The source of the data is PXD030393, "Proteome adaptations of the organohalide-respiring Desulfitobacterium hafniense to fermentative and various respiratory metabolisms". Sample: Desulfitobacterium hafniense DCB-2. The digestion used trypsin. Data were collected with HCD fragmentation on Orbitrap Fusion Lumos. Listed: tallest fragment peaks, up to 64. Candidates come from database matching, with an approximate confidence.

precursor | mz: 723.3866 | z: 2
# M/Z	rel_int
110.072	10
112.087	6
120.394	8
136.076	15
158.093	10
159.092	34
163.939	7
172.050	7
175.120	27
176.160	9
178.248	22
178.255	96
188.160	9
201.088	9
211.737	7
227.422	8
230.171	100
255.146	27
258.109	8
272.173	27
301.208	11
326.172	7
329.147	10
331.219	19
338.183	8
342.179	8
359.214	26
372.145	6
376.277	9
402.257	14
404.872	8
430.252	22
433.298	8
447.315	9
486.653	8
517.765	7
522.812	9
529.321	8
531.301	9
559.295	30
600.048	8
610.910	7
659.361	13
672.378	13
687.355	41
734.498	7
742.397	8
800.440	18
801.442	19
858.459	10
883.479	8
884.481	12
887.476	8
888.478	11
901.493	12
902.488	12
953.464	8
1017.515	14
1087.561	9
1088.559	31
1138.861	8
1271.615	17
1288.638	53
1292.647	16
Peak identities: 112.087 Imm-R-NH3; 158.093 y1-NH3; 159.092 Imm-W; 175.120 y1; 230.171 cleaved tag; 255.146 y2-NH3; 272.173 y2; 329.147 internal AEQ; 331.219 a1; 342.179 y3-NH3; 359.214 b1; 402.257 a2; 430.252 b2; 531.301 a3; 559.295 b3; 659.361 a4; 687.355 b4; 742.397 y6-NH3; 800.440 b5; 801.442 b5 M+1; 883.479 b6-H2O; 887.476 y7; 901.493 b6; 1087.561 b7
Rank 1: (tmt)-EAEQLTWSPR, probability 0.99
Molecular formula: C61[13C]4H101N16[15N]O20 | Calculated mass: 1444.7513 Da | Bond coverage: 9 of 9 | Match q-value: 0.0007 | Taxon: Desulfitobacterium hafniense | Measured neutral mass: 1444.759 Da | Stretches of unproven order: none